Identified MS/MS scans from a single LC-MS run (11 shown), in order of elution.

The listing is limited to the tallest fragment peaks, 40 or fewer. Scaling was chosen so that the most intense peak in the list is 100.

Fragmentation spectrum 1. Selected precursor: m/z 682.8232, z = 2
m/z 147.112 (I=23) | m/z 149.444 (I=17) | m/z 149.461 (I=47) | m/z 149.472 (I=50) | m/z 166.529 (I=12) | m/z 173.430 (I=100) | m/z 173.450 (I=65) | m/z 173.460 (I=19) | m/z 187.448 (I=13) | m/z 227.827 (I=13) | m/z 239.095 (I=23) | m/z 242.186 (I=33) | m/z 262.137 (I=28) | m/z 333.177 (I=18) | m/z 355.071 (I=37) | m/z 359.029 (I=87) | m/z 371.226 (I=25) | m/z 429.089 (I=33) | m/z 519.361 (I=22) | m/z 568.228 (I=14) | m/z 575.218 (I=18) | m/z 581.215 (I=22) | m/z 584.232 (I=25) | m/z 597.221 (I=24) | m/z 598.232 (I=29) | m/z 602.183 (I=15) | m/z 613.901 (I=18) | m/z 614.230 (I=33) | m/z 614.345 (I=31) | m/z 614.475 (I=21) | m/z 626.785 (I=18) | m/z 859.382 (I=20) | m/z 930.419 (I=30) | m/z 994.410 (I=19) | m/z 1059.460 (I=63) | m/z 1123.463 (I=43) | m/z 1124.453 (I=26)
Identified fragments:
| m/z | ion |
|---|---|
| 147.11 | y1 |
| 262.14 | y2 |
| 333.18 | y3 |
| 994.41 | y9 |
| 1123.46 | y10 |
| 242.19 | b2 |
| 371.23 | b3 |
| 859.38 | y8-CH4SO |
| 930.42 | y9-CH4SO |
| 1059.46 | y10-CH4SO |
Best hit: IKEAEM[+15.9949]NAEADK
Estimated probability: 90%

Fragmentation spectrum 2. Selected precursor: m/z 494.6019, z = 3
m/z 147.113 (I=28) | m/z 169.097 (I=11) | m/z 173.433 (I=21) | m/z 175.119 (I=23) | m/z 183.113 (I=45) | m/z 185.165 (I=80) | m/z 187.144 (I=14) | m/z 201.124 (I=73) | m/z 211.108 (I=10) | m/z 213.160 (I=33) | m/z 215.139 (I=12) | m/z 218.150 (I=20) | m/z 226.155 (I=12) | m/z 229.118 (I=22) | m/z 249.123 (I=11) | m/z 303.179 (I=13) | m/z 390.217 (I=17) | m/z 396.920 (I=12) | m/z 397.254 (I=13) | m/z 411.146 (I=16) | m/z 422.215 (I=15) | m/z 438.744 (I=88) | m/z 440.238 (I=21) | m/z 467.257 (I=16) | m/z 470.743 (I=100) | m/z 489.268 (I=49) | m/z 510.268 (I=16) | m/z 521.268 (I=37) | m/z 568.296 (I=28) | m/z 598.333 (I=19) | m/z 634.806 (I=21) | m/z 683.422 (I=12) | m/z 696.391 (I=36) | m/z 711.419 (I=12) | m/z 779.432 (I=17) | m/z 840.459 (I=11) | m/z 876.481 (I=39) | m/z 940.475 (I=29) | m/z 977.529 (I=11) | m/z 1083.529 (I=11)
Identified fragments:
| m/z | ion |
|---|---|
| 175.12 | y1 |
| 303.18 | y2 |
| 440.24 | y3 |
| 568.30 | y4 |
| 696.39 | y5 |
| 422.22 | y6++ |
| 940.48 | y7 |
| 470.74 | y7++ |
| 521.27 | y8++ |
| 229.12 | b2 |
| 779.43 | y6-CH4SO |
| 390.22 | y6-CH4SO++ |
| 876.48 | y7-CH4SO |
| 438.74 | y7-CH4SO++ |
| 977.53 | y8-CH4SO |
| 489.27 | y8-CH4SO++ |
| 211.11 | b2-H2O |
| 201.12 | a2 |
Best hit: EVVITPM[+15.9949]KQHQR
Estimated probability: 99%

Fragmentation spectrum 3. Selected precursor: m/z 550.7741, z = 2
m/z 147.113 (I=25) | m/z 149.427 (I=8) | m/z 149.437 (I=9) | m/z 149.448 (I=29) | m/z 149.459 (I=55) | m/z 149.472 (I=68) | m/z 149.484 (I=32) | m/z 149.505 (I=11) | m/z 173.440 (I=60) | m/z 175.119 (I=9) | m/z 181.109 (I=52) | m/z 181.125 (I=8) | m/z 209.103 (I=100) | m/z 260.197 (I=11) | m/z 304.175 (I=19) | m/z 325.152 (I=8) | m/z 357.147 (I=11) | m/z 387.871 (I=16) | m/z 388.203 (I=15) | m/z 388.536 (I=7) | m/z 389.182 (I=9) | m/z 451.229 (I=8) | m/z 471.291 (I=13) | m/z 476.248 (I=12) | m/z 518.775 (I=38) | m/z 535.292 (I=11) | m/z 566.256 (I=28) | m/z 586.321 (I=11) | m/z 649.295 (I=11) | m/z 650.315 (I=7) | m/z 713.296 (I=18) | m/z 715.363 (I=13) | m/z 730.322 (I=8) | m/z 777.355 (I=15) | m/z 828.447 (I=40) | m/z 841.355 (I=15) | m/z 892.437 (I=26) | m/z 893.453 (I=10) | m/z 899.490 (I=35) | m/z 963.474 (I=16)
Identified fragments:
| m/z | ion |
|---|---|
| 147.11 | y1 |
| 260.20 | y2 |
| 535.29 | y4 |
| 650.32 | y5 |
| 892.44 | y7 |
| 963.47 | y8 |
| 209.10 | b2 |
| 451.23 | b4 |
| 566.26 | b5 |
| 713.30 | b6 |
| 357.15 | b6++ |
| 841.36 | b7 |
| 471.29 | y4-CH4SO |
| 586.32 | y5-CH4SO |
| 715.36 | y6-CH4SO |
| 828.45 | y7-CH4SO |
| 304.18 | b3-H2O |
| 649.30 | b6-CH4SO |
| 777.36 | b7-CH4SO |
| 181.11 | a2 |
| 518.78 | parent-CH4SO++ |
| 389.18 | internal-M[+15.9949]QI |
Best hit: HALEDM[+15.9949]QIK
Estimated probability: 99%

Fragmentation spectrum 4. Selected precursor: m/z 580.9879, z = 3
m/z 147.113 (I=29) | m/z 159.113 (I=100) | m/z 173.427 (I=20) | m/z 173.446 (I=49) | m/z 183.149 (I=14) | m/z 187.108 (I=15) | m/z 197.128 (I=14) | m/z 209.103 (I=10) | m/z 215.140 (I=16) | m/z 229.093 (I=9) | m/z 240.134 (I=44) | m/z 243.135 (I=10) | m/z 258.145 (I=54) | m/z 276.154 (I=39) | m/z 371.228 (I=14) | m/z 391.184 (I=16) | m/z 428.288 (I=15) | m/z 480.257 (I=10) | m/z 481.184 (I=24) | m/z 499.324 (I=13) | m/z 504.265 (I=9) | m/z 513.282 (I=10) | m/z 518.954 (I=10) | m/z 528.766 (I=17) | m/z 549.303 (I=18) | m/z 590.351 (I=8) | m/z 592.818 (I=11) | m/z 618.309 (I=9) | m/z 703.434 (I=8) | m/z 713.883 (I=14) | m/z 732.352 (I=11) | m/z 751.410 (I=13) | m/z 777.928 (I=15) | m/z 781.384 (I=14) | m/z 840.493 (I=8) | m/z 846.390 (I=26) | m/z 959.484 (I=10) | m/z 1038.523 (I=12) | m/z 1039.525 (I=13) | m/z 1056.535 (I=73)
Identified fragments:
| m/z | ion |
|---|---|
| 147.11 | y1 |
| 276.15 | y2 |
| 391.18 | y3 |
| 504.27 | y4 |
| 618.31 | y5 |
| 732.35 | y6 |
| 846.39 | y7 |
| 959.48 | y8 |
| 1056.54 | y9 |
| 528.77 | y9++ |
| 592.82 | y10++ |
| 713.88 | y12++ |
| 777.93 | y13++ |
| 518.95 | y13+++ |
| 187.11 | b2 |
| 428.29 | b4 |
| 258.15 | y2-H2O |
| 1038.52 | y9-H2O |
| 1039.53 | y9-NH3 |
| 159.11 | a2 |
| 215.14 | internal-IE-CO |
| 229.09 | internal-NN |
| 243.14 | internal-IE |
| 371.23 | internal-KIE |
| 499.32 | internal-KIEK |
Best hit: SVKIEKPINNNLDEK
Estimated probability: 99%

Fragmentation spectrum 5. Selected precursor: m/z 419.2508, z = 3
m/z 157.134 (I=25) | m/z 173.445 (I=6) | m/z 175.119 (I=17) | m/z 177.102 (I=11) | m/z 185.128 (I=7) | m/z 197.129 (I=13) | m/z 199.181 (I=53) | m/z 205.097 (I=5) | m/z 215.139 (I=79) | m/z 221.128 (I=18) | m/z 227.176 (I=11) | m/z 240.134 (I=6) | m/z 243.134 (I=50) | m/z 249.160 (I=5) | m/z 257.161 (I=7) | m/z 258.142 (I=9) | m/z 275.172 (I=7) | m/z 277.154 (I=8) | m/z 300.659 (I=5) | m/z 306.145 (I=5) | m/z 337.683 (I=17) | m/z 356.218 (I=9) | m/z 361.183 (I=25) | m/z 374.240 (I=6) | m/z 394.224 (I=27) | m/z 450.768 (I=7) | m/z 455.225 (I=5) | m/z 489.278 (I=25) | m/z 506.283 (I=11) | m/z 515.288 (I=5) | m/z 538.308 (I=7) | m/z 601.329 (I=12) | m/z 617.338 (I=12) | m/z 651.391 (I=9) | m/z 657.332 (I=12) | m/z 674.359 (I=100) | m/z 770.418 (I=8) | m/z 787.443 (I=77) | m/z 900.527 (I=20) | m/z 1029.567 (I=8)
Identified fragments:
| m/z | ion |
|---|---|
| 175.12 | y1 |
| 361.18 | y3 |
| 489.28 | y4 |
| 617.34 | y5 |
| 674.36 | y6 |
| 337.68 | y6++ |
| 787.44 | y7 |
| 394.22 | y7++ |
| 900.53 | y8 |
| 450.77 | y8++ |
| 1029.57 | y9 |
| 515.29 | y9++ |
| 227.18 | b2 |
| 356.22 | b3 |
| 300.66 | y5-NH3++ |
| 657.33 | y6-NH3 |
| 770.42 | y7-NH3 |
| 506.28 | y9-H2O++ |
| 199.18 | a2 |
| 215.14 | internal-IE-CO |
| 243.13 | internal-IE |
| 257.16 | internal-QK |
Best hit: IIEILGQKGER
Estimated probability: 99%

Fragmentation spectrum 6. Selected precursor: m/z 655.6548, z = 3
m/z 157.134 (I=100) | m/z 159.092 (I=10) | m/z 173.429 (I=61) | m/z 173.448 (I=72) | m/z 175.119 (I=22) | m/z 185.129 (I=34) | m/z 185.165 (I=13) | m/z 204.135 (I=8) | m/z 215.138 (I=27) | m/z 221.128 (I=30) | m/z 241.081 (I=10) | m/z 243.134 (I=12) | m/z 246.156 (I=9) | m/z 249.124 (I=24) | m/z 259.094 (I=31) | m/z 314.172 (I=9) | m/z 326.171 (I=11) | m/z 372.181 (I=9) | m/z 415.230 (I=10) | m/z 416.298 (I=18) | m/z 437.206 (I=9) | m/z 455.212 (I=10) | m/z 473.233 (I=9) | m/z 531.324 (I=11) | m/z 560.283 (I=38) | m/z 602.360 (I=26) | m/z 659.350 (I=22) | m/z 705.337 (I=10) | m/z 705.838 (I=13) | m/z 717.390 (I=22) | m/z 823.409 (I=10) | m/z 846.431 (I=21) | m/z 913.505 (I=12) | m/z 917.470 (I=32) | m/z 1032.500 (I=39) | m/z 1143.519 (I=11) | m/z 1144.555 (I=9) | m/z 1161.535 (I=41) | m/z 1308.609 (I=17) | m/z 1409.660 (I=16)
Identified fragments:
| m/z | ion |
|---|---|
| 175.12 | y1 |
| 416.30 | y3 |
| 531.32 | y4 |
| 602.36 | y5 |
| 717.39 | y6 |
| 846.43 | y7 |
| 917.47 | y8 |
| 1032.50 | y9 |
| 1161.54 | y10 |
| 1308.61 | y11 |
| 1409.66 | y12 |
| 705.34 | y12++ |
| 185.13 | b2 |
| 314.17 | b3 |
| 1143.52 | y10-H2O |
| 157.13 | a2 |
| 215.14 | internal-IT |
| 221.13 | internal-TF-CO |
| 241.08 | internal-EE-H2O |
| 243.13 | internal-IE |
| 249.12 | internal-TF |
| 259.09 | internal-EE |
| 705.84 | y12++ 13C |
Best hit: AIEEITFEDAEDADIKR
Estimated probability: 99%

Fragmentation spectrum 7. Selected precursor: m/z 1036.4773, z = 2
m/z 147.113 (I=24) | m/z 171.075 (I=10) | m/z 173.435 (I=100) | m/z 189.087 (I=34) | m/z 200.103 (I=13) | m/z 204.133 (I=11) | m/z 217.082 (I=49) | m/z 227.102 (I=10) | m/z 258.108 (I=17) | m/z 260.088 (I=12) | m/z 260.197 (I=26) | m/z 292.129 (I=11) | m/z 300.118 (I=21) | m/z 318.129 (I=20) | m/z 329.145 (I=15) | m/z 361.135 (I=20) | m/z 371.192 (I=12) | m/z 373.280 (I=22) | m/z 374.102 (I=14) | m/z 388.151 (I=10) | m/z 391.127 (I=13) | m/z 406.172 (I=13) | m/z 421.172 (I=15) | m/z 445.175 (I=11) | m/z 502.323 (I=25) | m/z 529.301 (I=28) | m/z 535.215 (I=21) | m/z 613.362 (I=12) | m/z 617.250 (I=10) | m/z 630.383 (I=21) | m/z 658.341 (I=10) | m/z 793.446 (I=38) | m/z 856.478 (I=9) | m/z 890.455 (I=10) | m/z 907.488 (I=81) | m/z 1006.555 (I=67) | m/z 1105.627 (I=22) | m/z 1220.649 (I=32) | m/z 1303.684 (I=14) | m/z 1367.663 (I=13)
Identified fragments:
| m/z | ion |
|---|---|
| 147.11 | y1 |
| 260.20 | y2 |
| 373.28 | y3 |
| 502.32 | y4 |
| 630.38 | y5 |
| 793.45 | y6 |
| 907.49 | y7 |
| 1006.56 | y8 |
| 1105.63 | y9 |
| 1220.65 | y10 |
| 217.08 | b2 |
| 318.13 | b3 |
| 890.46 | y7-NH3 |
| 1303.68 | y11-CH4SO |
| 300.12 | b3-H2O |
| 189.09 | a2 |
| 258.11 | internal-QE |
| 260.09 | internal-SGD |
| 292.13 | internal-YQ |
| 361.14 | internal-TSGD |
| 371.19 | internal-QEL |
| 391.13 | internal-DQM[+15.9949] |
| 406.17 | internal-NYQ |
| 421.17 | internal-YQE |
| 535.22 | internal-NYQE |
Best hit: SETSGDQM[+15.9949]DVVNYQELLK
Estimated probability: 99%

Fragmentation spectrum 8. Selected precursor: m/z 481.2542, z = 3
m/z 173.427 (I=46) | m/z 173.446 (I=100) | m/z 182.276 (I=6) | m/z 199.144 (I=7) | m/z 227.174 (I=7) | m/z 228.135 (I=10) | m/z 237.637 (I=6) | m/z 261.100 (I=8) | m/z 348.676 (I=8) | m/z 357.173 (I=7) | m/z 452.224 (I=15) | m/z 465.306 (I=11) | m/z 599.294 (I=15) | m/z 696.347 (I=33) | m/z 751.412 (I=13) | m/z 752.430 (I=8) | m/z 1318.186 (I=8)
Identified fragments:
| m/z | ion |
|---|---|
| 452.22 | y3 |
| 599.29 | y4 |
| 696.35 | y5 |
| 348.68 | y5++ |
| 227.17 | b2 |
| 357.17 | internal-LNE |
Best hit: ILLNEYPFYNR
Estimated probability: 90%

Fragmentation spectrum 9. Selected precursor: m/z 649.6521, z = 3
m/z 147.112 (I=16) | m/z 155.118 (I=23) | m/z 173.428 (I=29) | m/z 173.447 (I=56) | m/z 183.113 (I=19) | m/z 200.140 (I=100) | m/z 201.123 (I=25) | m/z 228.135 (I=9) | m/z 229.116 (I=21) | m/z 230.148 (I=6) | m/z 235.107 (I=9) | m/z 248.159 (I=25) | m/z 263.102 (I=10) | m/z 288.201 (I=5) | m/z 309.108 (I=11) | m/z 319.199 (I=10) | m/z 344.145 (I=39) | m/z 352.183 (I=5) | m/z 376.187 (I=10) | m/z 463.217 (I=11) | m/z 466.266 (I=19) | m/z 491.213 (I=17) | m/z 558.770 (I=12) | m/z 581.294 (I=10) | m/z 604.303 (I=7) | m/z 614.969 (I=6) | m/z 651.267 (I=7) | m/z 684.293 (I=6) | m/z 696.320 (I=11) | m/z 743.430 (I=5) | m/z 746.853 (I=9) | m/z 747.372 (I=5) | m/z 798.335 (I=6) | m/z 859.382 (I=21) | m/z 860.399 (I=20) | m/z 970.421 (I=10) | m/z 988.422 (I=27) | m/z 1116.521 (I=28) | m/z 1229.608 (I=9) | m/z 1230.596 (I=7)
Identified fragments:
| m/z | ion |
|---|---|
| 147.11 | y1 |
| 248.16 | y2 |
| 319.20 | y3 |
| 466.27 | y4 |
| 581.29 | y5 |
| 696.32 | y6 |
| 859.38 | y7 |
| 988.42 | y8 |
| 1116.52 | y9 |
| 558.77 | y9++ |
| 1229.61 | y10 |
| 860.40 | y14++ |
| 228.14 | b2 |
| 230.15 | y2-H2O |
| 970.42 | y8-H2O |
| 200.14 | a2 |
| 201.12 | internal-ID-CO |
| 229.12 | internal-ID |
| 235.11 | internal-DF-CO |
| 263.10 | internal-DF |
| 344.15 | internal-DLD |
| 376.19 | internal-LDF |
| 491.21 | internal-DLDF |
Best hit: NIDLDFIKEYDDFATK
Estimated probability: 99%

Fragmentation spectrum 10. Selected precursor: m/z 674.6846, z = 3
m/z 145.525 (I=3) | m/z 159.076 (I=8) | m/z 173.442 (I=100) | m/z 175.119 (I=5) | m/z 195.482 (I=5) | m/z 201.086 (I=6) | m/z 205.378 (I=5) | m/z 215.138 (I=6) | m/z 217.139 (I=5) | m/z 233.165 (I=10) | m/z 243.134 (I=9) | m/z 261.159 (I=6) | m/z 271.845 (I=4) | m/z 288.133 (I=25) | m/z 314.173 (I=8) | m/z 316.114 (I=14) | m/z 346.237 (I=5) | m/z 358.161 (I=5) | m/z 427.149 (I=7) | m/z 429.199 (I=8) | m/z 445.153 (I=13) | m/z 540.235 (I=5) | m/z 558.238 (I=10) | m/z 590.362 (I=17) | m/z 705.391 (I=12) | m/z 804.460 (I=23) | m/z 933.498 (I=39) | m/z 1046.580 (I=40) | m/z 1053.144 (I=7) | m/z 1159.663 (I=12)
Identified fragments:
| m/z | ion |
|---|---|
| 175.12 | y1 |
| 590.36 | y5 |
| 705.39 | y6 |
| 804.46 | y7 |
| 933.50 | y8 |
| 1046.58 | y9 |
| 1159.66 | y10 |
| 159.08 | b2 |
| 288.13 | b3-H2O |
| 201.09 | internal-AE |
| 215.14 | internal-LE-CO |
| 233.17 | internal-FL-CO |
| 243.13 | internal-LE |
| 261.16 | internal-FL |
| 314.17 | internal-AEI |
| 316.11 | internal-EDA |
| 358.16 | internal-LED |
| 429.20 | internal-LEDA |
| 445.15 | internal-EDAE |
Best hit: GTFLEDAEIIEVDSISKR
Estimated probability: 90%

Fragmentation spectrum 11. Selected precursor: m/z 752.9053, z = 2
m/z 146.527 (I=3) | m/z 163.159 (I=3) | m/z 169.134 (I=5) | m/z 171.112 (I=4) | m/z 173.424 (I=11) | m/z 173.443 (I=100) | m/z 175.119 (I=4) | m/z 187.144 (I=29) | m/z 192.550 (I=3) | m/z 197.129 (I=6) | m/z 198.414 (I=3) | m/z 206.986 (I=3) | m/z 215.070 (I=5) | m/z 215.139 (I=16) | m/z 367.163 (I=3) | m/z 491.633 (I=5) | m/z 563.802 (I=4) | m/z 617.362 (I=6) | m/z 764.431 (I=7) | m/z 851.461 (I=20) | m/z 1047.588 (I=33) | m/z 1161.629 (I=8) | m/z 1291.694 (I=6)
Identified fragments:
| m/z | ion |
|---|---|
| 175.12 | y1 |
| 617.36 | y5 |
| 764.43 | y6 |
| 851.46 | y7 |
| 1047.59 | y9 |
| 1161.63 | y10 |
| 215.14 | b2 |
| 197.13 | b2-H2O |
| 187.14 | a2 |
Best hit: TLENPVSFSELLR
Estimated probability: 99%

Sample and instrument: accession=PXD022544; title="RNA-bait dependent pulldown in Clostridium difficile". The sample under study is from Clostridioides difficile 630. Bait RNAs coupled to adaptor-biotin streptavidin Dynabeads M-270; lysate applied, washed, eluted with LDS sample buffer; LC-MS/MS on Orbitrap Fusion. Experimental condition: strain: 630; material: cell lysate; extract: RNA-bait pull-down eluate (streptavidin beads). Proteins were proteolysed with trypsin. Data were collected with HCD fragmentation on Orbitrap Fusion.